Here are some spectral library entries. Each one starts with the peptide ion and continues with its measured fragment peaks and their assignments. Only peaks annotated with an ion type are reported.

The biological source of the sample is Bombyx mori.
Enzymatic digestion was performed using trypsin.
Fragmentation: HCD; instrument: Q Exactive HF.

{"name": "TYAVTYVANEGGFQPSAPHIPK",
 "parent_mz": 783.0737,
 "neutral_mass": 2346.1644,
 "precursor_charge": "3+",
 "mz": [120.08, 129.10, 130.09, 136.08, 143.12, 147.11, 171.11, 201.12, 216.10, 226.16, 235.12, 237.12, 244.09, 244.17, 254.15, 265.12, 272.16, 336.16, 348.20, 364.19, 407.23, 417.21, 423.75, 435.23, 490.24, 518.26, 536.27, 591.36, 603.33, 681.33, 699.34, 739.88, 775.40, 824.93, 846.49, 906.46, 956.98, 974.55, 1006.52, 1042.04, 1178.64, 1235.66, 1478.74, 1549.78],
 "intensity": [29, 21, 5, 34, 9, 9, 5, 8, 6, 4, 11, 100, 5, 34, 4, 60, 5, 45, 6, 6, 7, 6, 6, 14, 5, 4, 4, 15, 16, 6, 4, 4, 11, 12, 44, 18, 44, 4, 18, 44, 4, 12, 5, 6],
 "annotation": ["imm F", "y1-H2O+", "y1-NH3+", "imm Y", "internal AV-CO", "y1+", "internal AV", "internal VT", "internal NE-CO", "y2-H2O+", "internal PH", "a2+", "internal NE", "y2+", "internal AVT-H2O", "b2+", "internal AVT", "b3+", "internal PHI", "internal VTY", "a4+", "b4-H2O+", "y8++", "b4+", "internal PSAPH", "b5-H2O+", "b5+", "y5+", "internal PSAPHI", "b6-H2O+", "b6+", "y14++", "y15++", "y16++", "y8+", "y17++", "y18++", "y9+", "y19++", "y20++", "y11+", "y12+", "y14+", "y15+"]}
Chance of being right: 99%

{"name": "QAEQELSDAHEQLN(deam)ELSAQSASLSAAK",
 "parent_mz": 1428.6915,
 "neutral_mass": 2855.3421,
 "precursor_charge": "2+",
 "mz": [129.10, 130.09, 147.11, 200.10, 218.15, 258.11, 289.19, 329.15, 376.22, 440.18, 489.30, 568.24, 569.22, 576.34, 586.25, 647.37, 682.31, 699.33, 734.41, 862.47, 883.38, 901.39, 933.50, 1020.54, 1092.46, 1109.49, 1133.62, 1221.51, 1238.53, 1262.66, 1349.56, 1355.66, 1366.59, 1377.69, 1419.68, 1420.17, 1461.66, 1462.65, 1479.67, 1490.77, 1576.69, 1577.68, 1594.70, 1601.81, 1618.83, 1706.72, 1747.88, 1884.94, 1955.98],
 "intensity": [7, 3, 6, 4, 7, 5, 8, 5, 20, 4, 8, 3, 10, 15, 4, 7, 4, 3, 12, 6, 4, 4, 7, 10, 5, 6, 9, 7, 7, 21, 9, 4, 6, 26, 24, 100, 3, 10, 10, 6, 3, 8, 6, 3, 4, 4, 5, 4, 4],
 "annotation": ["y1-H2O+", "y1-NH3+", "y1+", "b2+", "y2+", "internal EQ", "y3+", "b3+", "y4+", "b4-NH3+", "y5+", "b5-H2O+", "b5-NH3+", "y6+", "b5+", "y7+", "b6-NH3+", "b6+", "y8+", "y9+", "b8-H2O+", "b8+", "y10+", "y11+", "b10-NH3+", "b10+", "y12+", "b11-NH3+", "b11+", "y13+", "b12-NH3+", "y26-H2O++", "b12+", "y14+", "p-H2O++", "p-NH3++", "b13-H2O+", "b13-NH3+", "b13+", "y15+", "b14-H2O+", "b14-NH3+", "b14+", "y16-NH3+", "y16+", "b15-NH3+", "y17+", "y18+", "y19+"]}
Chance of being right: 99%